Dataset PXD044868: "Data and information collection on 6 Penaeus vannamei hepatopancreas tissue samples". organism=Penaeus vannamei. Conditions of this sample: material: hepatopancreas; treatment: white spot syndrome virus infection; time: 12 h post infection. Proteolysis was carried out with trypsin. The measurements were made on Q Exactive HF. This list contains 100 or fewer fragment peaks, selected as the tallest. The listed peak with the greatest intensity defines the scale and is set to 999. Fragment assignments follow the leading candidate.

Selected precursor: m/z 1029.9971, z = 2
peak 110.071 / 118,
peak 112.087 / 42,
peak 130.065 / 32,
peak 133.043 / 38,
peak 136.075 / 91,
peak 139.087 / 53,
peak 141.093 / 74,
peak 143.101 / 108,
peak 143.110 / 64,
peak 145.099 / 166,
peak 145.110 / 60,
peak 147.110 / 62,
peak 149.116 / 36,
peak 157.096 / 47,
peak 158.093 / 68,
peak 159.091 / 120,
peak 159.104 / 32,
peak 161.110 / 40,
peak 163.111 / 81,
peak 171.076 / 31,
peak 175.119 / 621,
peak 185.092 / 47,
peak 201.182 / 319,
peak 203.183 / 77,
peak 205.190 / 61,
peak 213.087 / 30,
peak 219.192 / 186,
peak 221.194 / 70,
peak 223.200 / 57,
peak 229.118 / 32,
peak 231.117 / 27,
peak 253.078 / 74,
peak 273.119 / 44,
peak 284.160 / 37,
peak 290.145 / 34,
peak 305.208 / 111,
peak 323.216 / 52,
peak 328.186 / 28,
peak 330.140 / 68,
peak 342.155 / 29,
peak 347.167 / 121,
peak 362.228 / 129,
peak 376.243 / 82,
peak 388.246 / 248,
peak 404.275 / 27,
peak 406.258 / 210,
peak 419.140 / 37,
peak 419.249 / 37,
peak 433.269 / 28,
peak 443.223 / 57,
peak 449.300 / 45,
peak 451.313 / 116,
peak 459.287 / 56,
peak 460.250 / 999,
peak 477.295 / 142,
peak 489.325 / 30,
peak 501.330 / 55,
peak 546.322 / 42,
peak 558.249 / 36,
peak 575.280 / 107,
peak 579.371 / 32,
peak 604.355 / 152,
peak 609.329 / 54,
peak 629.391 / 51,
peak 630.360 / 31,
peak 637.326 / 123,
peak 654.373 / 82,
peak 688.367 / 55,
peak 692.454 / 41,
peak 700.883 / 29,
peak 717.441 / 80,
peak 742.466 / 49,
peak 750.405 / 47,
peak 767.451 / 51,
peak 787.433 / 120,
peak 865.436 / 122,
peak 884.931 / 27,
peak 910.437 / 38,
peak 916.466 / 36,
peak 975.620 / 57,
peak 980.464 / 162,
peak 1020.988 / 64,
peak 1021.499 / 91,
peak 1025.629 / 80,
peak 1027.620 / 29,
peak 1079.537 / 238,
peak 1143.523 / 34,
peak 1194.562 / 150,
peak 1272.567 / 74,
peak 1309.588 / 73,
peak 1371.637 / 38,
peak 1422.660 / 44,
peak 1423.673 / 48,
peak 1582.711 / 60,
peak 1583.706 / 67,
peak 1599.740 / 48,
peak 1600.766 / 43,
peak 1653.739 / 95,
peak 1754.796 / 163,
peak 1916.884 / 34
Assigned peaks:
ion	m/z
y1 +R	175.119
y2 +D	290.145
y3 +G	347.167
y4 +I	460.250
y5 +D	575.280
y6 +I	688.367
y7 +V	787.433
y8 +E	916.466
y9 +Y	1079.537
y10 +D	1194.562
y11 +D	1309.588
y12 +I	1422.660
y13 +C(cam)	1582.711
y14 +A	1653.739
b1 +(itraq8)-T	406.258
b2 +A	477.295
b3 +C(cam)	637.326
b4 +I	750.405
b5 +D	865.436
b6 +D	980.464
b7 +Y	1143.523
b8 +E	1272.567
b9 +V	1371.637
b11 +ID	1599.740
y1-NH3	158.093
y2-NH3	273.119
y3-NH3	330.140
y4-NH3	443.223
y5-NH3	558.249
b2-H2O	459.287
a2	449.300
a3	609.329
precursor-H2O(2+)	1020.988
int ID	229.118
int VID	328.186
imm R-NH3	112.087
imm C(cam)	133.043
imm Y	136.075
y12 M+1	1423.673
y13 M+1	1583.706
First choice: (itraq8)-TAC(cam)IDDYEVIDIGDR (0.99)
Modifications: an iTRAQ 8-plex tag on the N-terminus and carbamidomethylation on C3
Theoretical neutral mass: 2057.9882 Da
Precursor error: -4.2 ppm
Matched intensity: 52%
Cleavages seen: 14 of 14
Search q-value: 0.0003
Protein: Putative hemocytin (C7M84_019118, A0A3R7P7D5)
Neutral mass: 2057.980 Da
Residues the ladder does not order: none